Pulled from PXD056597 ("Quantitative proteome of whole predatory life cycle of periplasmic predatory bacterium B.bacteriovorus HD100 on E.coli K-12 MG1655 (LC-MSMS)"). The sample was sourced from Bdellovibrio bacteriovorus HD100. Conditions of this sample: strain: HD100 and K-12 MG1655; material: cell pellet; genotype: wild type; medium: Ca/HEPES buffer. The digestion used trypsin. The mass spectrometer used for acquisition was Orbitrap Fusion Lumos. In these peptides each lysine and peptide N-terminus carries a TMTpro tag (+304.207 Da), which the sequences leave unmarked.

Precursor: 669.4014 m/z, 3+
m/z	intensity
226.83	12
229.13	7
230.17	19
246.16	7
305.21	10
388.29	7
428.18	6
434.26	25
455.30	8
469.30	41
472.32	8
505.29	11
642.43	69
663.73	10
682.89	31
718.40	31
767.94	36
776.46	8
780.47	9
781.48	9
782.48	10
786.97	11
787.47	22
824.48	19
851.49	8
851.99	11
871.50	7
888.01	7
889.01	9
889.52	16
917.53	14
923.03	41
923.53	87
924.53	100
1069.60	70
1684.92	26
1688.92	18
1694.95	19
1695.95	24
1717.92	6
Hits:
1. EAKPTNDAVLIAR: firm
Molecular formula: C76[13C]14H154N20[15N]4O26
Precursor error: +0.3 ppm
Matched intensity: 45%
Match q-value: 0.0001
From protein: Polyribonucleotide nucleotidyltransferase (pnp, Q6MMS2)
Residues: 78-90
Labelled peaks:
226.83	12	unknown
229.13	7	y2-NH3
230.17	19	unknown
246.16	7	y2
305.21	10	tag ion
388.29	7	unknown
428.18	6	internal PTND
434.26	25	b1
455.30	8	unknown
469.30	41	b3++
472.32	8	y4
505.29	11	b2
642.43	69	y6
663.73	10	prec-NH3+++
682.89	31	b7++
718.40	31	b8++
767.94	36	b9++
776.46	8	unknown
780.47	9	unknown
781.48	9	unknown
782.48	10	unknown
786.97	11	y12++
787.47	22	unknown
824.48	19	b10++
851.49	8	unknown
851.99	11	unknown
871.50	7	y8
888.01	7	unknown
889.01	9	unknown
889.52	16	unknown
917.53	14	unknown
923.03	41	unknown
923.53	87	unknown
924.53	100	unknown
1069.60	70	y10
1684.92	26	unknown
1688.92	18	unknown
1694.95	19	unknown
1695.95	24	unknown
1717.92	6	unknown